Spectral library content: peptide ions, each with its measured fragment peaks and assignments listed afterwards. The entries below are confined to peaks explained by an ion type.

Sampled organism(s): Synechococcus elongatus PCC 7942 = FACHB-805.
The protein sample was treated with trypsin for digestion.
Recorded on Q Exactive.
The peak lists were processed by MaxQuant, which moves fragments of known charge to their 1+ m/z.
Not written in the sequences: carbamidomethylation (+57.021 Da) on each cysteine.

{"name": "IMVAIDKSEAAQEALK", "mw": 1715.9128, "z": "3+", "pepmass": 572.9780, "peaks": [[129.102, 43, "y1-H2O"], [130.086, 12, "y1-NH3"], [147.113, 18, "y1"], [217.137, 100, "a2"], [245.132, 42, "b2"], [260.196, 11, "y2"], [284.197, 3, "internal-VAI"], [300.156, 4, "internal-AID"], [302.153, 12, "internal-MVA"], [329.145, 5, "internal-AQE"], [331.235, 12, "y3"], [344.200, 3, "b3"], [357.216, 2, "internal-IDK"], [399.226, 6, "internal-VAID"], [400.181, 3, "internal-EAAQ"], [415.235, 2, "b4"], [428.250, 3, "internal-AIDK"], [460.275, 5, "y4"], [588.338, 7, "y5"], [659.372, 8, "y6"], [730.420, 7, "y7"], [859.449, 6, "y8"], [946.485, 35, "y9"], [1074.585, 5, "y10"], [1189.609, 16, "y11"], [1472.801, 4, "y14"]]}
Est. probability: 0.99